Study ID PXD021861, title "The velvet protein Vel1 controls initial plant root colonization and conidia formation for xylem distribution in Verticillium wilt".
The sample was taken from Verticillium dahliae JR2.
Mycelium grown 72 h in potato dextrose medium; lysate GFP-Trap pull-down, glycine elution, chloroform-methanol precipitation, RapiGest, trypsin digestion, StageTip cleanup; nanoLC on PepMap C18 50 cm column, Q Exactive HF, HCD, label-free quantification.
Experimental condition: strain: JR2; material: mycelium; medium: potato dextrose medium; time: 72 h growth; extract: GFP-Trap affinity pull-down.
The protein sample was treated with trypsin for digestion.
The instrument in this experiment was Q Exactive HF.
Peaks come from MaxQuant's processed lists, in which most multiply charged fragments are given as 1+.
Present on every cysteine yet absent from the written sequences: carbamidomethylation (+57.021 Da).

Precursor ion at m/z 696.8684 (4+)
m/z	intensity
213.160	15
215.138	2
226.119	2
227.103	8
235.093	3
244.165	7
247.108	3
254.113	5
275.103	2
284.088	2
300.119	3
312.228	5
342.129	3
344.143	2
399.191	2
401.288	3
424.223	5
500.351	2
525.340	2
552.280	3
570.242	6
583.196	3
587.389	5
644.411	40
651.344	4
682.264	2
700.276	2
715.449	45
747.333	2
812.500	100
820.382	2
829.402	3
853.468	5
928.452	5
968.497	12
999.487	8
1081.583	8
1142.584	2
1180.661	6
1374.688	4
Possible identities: {"EGDPSDVLSLHTHSISPSLPAGSVLLR": "90%"}
Mods: none; Matched intensity: 67%; From protein: enoyl-[acyl-carrier-protein] reductase (BJF96_g7845, A0A2J8CNX6); Organism: Verticillium dahliae; Order taken from the database: E1-V7, L8-L19, L25-R27
Fragment assignments: 213.160 internal VL; 226.119 internal PAG; 284.088 b3-H2O+; 300.119 internal DPS; 399.191 internal PSDV; 401.288 y3+; 500.351 y4+; 583.196 b6-H2O+; 587.389 y5+; 644.411 y6+; 682.264 b7-H2O+; 700.276 b7+; 715.449 y7+; 812.500 y8+; 829.402 b16-H2O++